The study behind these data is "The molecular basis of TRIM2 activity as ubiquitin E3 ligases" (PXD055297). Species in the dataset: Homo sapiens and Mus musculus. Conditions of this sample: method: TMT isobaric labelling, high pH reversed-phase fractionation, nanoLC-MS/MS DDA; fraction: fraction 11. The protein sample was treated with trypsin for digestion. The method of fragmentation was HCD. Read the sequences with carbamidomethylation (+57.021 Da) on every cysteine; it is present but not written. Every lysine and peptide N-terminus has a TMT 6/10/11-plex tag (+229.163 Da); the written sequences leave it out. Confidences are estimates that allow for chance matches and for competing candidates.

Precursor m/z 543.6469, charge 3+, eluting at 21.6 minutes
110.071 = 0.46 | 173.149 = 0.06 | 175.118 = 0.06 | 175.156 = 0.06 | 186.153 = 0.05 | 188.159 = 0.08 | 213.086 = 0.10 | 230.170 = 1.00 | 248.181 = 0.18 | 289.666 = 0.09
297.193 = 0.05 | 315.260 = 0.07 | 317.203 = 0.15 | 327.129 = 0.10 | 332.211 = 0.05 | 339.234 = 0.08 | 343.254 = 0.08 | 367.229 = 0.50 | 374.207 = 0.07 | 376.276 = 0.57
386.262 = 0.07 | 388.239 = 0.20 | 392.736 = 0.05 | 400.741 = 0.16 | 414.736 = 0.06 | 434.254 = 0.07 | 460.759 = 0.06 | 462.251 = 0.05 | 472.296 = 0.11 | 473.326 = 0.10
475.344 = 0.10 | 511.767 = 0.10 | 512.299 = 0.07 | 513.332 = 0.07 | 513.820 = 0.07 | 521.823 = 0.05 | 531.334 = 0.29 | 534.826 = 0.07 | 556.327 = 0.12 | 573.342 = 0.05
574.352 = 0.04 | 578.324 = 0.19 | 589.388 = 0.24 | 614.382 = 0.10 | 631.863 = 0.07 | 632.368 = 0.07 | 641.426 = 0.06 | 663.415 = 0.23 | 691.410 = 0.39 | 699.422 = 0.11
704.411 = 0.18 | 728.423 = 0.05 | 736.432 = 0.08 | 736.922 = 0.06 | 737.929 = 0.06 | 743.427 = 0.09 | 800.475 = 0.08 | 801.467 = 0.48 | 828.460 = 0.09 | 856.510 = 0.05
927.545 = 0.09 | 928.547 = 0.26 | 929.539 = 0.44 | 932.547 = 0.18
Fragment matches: 376.276 = y1 +K, 475.344 = y2 +V, 589.388 = y3 +N, 704.411 = y4 +D, 801.467 = y5 +P, 631.863 = y10 2+, 367.229 = b1 +H, 578.324 = b4 +PGG, 289.666 = b4 2+, 691.410 = b5 +L, 828.460 = b6 +H, 414.736 = b6 2+, 460.759 = y6-H2O 2+, 511.767 = b8-H2O 2+, 339.234 = a1, 663.415 = a5, 800.475 = a6, 327.129 = int PDN, 110.071 = imm(H), 230.170 = tag ion, 632.368 = y10 2+ 13C
Suggested sequence: HPGGLHPDNVK [99%]
Modifications: only the fixed ones; Elemental formula: C67[13C]8H119N19[15N]2O19; Monoisotopic mass: 1627.9200 Da; Mass error: -0.7 ppm; Bond coverage: 8 of 10; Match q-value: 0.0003